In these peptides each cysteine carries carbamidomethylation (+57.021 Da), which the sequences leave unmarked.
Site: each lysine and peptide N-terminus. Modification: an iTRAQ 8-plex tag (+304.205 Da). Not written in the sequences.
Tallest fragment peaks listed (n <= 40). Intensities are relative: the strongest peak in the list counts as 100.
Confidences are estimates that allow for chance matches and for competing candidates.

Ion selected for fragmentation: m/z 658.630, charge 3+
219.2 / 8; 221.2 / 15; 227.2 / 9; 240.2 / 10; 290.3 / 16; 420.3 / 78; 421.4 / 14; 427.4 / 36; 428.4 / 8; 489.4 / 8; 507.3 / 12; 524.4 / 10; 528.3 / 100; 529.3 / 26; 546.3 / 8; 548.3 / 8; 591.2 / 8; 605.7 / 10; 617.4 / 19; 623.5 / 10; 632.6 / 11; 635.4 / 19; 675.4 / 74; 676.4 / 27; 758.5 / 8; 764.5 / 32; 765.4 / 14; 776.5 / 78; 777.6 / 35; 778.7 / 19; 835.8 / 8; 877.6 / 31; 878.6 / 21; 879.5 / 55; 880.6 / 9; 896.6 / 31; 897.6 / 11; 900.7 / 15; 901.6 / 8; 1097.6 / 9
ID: DSQEDW(+31.99)TTFTHDR
Confidence: 90%
Theoretical neutral mass: 1972.8706 Da
Matched intensity: 82%
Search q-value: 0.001
Measured neutral mass: 1972.868 Da
Stretches of unproven order: none
Ions assigned: 290.3: y2, 427.4: y3, 528.3: y4, 675.4: y5, 776.5: y6, 877.6: y7, 548.3: y8++, 605.7: y9++, 420.3: b1, 507.3: b2, 635.4: b3, 764.5: b4, 879.5: b5, 1097.6: b6, 900.7: b12++, 758.5: y6-H2O, 489.4: b2-H2O, 617.4: b3-H2O, 421.4: b1 13C, 428.4: y3 13C, 529.3: y4 13C, 676.4: y5 13C, 765.4: b4 13C, 777.6: y6 13C, 878.6: y7 13C, 880.6: b5 13C

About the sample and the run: Sample source (organism): Rattus rattus. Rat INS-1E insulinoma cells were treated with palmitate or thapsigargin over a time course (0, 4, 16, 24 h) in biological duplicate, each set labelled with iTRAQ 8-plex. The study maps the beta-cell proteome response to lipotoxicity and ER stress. Sample conditions: material: INS-1E insulinoma cells; strain: INS-1E. enzyme=trypsin. These are CID spectra acquired on LTQ Orbitrap Velos. Fragment m/z values are accurate only to about 0.5.